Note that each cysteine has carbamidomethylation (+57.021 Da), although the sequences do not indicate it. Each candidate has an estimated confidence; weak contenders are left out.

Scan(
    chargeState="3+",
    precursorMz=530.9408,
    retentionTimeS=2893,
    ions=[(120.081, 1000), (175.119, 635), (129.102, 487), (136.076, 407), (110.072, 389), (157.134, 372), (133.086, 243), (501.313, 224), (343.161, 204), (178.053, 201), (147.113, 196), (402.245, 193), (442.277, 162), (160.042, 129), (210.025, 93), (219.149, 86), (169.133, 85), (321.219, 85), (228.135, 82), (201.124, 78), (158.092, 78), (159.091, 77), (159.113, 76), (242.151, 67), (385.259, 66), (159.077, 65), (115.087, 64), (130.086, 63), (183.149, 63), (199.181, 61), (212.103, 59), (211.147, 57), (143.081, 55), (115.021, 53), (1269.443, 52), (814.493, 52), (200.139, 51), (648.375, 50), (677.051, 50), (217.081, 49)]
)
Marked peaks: 175.119 -> y1; 402.245 -> y3; 501.313 -> y4; 648.375 -> y5; 228.135 -> b2; 343.161 -> b3; 158.092 -> y1-NH3; 200.139 -> a2; 120.081 -> imm. F
Sequence: LNDLQMNNFVNLR, very high, 99%
Modifications: none | Error: +1.4 ppm | Intensity explained: 38% | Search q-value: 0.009 | Protein: RNA helicase (ddx43.L, A0A8J1KNZ3) | Measured neutral mass: 1589.801 Da

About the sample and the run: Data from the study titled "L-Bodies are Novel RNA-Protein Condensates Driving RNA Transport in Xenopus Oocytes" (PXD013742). The biological source of the sample is Xenopus laevis. The study isolates L-bodies, RNA-protein condensates involved in RNA localization in Xenopus oocytes, and characterizes their proteome. Cross-linked stage II oocyte lysate was separated by size-exclusion chromatography, and void-volume fraction pools were immunoprecipitated with antibodies against an hnRNP protein or Staufen, or with control IgG, for LC-MS/MS. Experimental condition: material: oocyte lysate, cross-linked, size-exclusion void-volume fractions; time: stage II oocyte. Digest: trypsin. Instrument = Q Exactive.